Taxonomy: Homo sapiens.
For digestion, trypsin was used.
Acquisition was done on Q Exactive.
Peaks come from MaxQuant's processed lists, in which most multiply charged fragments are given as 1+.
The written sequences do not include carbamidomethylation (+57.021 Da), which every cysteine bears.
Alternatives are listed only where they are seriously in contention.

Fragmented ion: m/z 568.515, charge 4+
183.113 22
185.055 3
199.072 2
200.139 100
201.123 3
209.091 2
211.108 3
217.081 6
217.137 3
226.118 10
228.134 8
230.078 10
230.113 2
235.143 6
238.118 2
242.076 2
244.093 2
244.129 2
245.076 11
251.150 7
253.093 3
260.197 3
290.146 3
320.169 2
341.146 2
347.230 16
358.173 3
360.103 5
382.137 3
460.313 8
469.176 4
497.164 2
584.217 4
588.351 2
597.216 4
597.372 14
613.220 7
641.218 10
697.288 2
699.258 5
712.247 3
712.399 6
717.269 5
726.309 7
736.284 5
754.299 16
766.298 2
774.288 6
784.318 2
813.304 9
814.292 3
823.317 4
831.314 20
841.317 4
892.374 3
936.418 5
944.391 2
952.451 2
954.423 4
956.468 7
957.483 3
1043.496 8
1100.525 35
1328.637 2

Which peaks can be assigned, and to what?
mz,ion
260.197,y2 +LK
347.230,y3 +S
460.313,y4 +L
597.372,y5 +H
712.399,y6 +D
956.468,y8 +DE
1043.496,y9 +S
1100.525,y10 +G
228.134,b2 +NI
944.391,b9
211.108,b2-NH3
200.139,a2
183.113,LS-H2O internal
201.123,LS internal
217.081,DE-CO internal
230.078,GGD internal
244.129,DK internal
245.076,DE internal
251.150,HL internal
253.093,DH internal
358.173,DKN internal
360.103,DED internal
382.137,EDH internal
497.164,DEDH internal

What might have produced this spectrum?
NIGGDEDDKNIGSDEDHLSLK (prob. 99%)

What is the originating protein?
T-cell surface glycoprotein CD3 epsilon chain (CD3E, P07766), residues 65 to 85.